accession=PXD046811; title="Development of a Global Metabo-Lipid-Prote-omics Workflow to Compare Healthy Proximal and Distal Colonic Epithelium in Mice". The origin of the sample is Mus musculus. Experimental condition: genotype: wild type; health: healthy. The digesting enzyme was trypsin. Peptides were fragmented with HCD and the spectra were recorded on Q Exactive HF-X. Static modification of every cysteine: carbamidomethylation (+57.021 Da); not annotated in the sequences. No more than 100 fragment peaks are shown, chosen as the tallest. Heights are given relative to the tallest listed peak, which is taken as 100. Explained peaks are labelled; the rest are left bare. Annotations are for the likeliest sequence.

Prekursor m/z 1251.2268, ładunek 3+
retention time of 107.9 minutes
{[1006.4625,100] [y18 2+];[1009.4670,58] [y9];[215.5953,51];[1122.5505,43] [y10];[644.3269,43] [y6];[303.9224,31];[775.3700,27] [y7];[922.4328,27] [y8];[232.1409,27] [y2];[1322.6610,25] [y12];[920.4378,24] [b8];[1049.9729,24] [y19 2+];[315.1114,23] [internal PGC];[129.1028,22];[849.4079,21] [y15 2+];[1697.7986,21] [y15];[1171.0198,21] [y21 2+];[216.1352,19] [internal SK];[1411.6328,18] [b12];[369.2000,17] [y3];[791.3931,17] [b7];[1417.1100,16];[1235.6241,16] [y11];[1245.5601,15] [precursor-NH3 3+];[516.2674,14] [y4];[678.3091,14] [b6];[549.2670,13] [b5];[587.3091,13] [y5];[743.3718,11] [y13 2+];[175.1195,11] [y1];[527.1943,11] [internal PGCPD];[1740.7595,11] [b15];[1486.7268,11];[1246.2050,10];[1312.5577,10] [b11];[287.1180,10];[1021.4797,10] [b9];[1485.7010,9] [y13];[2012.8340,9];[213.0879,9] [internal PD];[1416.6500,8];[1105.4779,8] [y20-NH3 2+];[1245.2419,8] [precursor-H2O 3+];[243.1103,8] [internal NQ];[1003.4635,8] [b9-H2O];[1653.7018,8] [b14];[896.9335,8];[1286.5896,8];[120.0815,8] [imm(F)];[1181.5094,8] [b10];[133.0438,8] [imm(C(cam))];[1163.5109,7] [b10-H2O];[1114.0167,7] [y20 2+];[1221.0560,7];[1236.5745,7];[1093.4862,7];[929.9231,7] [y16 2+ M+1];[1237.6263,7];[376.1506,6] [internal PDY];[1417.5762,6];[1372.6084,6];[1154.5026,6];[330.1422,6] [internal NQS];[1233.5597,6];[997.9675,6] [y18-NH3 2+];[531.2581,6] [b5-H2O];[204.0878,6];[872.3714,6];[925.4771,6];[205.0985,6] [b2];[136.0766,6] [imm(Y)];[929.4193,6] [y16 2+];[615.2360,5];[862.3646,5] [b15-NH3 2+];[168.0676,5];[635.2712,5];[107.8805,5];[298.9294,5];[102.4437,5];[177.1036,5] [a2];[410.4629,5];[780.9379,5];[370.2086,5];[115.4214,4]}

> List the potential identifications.
#1 GFSKEELETCMVNQSPGCPDYSILSFMGAFHGR (99%)

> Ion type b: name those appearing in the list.
b2, b5, b6, b7, b8, b9, b10, b11, b12, b14 and b15.

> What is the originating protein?
4-aminobutyrate aminotransferase, mitochondrial (Abat, P61922), residues 188 to 220.

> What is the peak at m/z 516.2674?
The ion at m/z 516.2674 is y4, corresponding to the last 4 residues (FHGR), charge 1+.